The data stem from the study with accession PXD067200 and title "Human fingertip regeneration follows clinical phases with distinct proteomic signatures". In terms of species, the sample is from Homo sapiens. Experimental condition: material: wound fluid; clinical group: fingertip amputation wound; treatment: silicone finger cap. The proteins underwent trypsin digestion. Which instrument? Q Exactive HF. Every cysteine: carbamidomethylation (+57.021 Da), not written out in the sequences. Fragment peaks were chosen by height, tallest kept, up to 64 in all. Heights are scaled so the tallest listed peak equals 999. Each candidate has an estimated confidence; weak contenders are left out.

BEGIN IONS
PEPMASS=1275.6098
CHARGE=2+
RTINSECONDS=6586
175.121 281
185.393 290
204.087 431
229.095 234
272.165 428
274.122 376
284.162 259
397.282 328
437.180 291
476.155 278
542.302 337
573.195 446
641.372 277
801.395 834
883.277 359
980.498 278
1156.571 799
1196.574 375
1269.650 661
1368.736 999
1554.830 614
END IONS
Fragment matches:
ion	m/z
y4	542.302
y5 +V	641.372
y6 +C	801.395
y9 +NQL	1156.571
y10 +L	1269.650
y11 +V	1368.736
y13 +SV	1554.830
b4	476.155
int. LC	274.122
int. PCAED	573.195
Candidates:
1) M(ox)PCAEDYLSVVLNQLCVLH(ox)EK - 0.35